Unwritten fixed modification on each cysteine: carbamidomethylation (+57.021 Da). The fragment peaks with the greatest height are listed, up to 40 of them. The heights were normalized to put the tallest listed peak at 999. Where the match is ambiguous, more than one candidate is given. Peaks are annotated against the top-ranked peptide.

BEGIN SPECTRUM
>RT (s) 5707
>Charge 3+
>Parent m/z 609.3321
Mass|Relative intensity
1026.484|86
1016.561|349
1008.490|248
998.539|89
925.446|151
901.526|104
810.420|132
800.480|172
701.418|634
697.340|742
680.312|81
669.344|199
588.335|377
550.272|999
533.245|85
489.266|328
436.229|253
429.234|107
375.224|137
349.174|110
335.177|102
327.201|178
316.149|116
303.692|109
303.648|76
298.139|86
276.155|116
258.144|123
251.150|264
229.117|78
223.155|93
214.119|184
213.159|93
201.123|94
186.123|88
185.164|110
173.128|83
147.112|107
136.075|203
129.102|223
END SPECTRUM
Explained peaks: 147.112 = y1 +K | 276.155 = y2 +E | 375.224 = y3 +V | 489.266 = y4 +N | 588.335 = y5 +V | 701.418 = y6 +L | 800.480 = y7 +V | 901.526 = y8 +T | 1016.561 = y9 +D | 251.150 = b2 +HL | 436.229 = b4 +GQ | 550.272 = b5 +N | 697.340 = b6 +F | 349.174 = b6++ | 810.420 = b7 +I | 925.446 = b8 +D | 129.102 = y1-H2O | 258.144 = y2-H2O | 533.245 = b5-NH3 | 680.312 = b6-NH3 | 1008.490 = b9-H2O | 223.155 = a2 | 669.344 = a6 | 173.128 = int TV-CO | 185.164 = int VL-CO | 186.123 = int VN-CO | 201.123 = int TV | 213.159 = int VL | 214.119 = int VN | 229.117 = int ID | 298.139 = int DTV-H2O | 316.149 = int DTV | 327.201 = int LVN | 429.234 = int IDTV
Candidate: HLGQNFIDTVLVNVEK (0.99)
Mods: none; Chemical formula: C82H132N22O25; Monoisotopic mass: 1824.9734 Da; Precursor error: +0.6 ppm; Share of listed intensity explained: 92%; Backbone bonds with an ion: 13 of 15; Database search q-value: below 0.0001; Protein's organism: Streptococcus mutans; Measured neutral mass: 1824.974 Da; Order not fixed by the main ion series: H1-L2, G3-Q4

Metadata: organism=Streptococcus mutans serotype C. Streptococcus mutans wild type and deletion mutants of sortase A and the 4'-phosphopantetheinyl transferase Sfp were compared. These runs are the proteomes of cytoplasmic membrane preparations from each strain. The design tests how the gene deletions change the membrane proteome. Sample details: material: cytoplasmic membrane; medium: Terleckyj defined medium; genotype: wild type. The protease here was trypsin. Source instrument: Q Exactive HF.